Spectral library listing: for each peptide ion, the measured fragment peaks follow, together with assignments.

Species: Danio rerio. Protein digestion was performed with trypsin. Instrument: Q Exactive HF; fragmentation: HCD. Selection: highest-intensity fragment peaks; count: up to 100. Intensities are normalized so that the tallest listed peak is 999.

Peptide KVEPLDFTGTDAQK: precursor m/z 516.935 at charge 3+
110.072=88
120.081=999 <F immonium>
120.091=74
129.103=701 <y1-H2O>
129.113=53
130.087=88 <y1-NH3>
136.076=202
141.102=42
143.119=37
147.113=162 <y1>
155.082=54
159.077=89 <internal TG>
169.098=80
173.093=72
173.130=48
175.120=120
178.054=49
181.097=48
183.150=103
184.073=43
185.129=37
185.166=55
186.124=360
201.087=45
201.125=63
207.113=55
211.143=67 <b2-NH3>
213.125=46
213.193=41
213.219=204
213.247=45
214.120=154
215.140=45
221.129=67 <internal FT-CO>
223.155=39
231.115=41 <internal FT-H2O>
235.108=75
240.132=41
242.150=38
244.075=39
249.124=51 <internal FT>
258.147=114 <y2-NH3>
268.168=50
270.108=65
275.173=54 <y2>
288.205=128
301.154=55 <y6-H2O^2>
301.431=52
326.172=136 <internal VEP>
345.143=74 <internal GTDA>
346.210=136 <y3>
351.673=66 <y7-H2O^2>
357.214=153 <b3>
371.173=40
402.250=62
402.683=48
454.268=88 <b4>
461.237=80 <y4>
475.709=42
476.255=46
511.257=40 <precursor-NH3^3>
562.288=96 <y5>
568.356=47
577.310=102
601.297=77 <y6-H2O>
602.292=71
619.308=629 <y6>
621.326=51
644.339=46
652.344=109
682.380=604 <b6>
702.349=61 <y7-H2O>
703.340=49
719.372=55
720.360=361 <y7>
739.502=53
740.360=44
747.425=48
801.471=79
802.488=72
803.498=116
818.435=50
819.434=260
829.446=204 <b7>
834.449=135
849.420=43 <y8-H2O>
850.408=51
867.416=49 <y8>
903.544=45
937.471=129
982.478=53
P(correct): 99%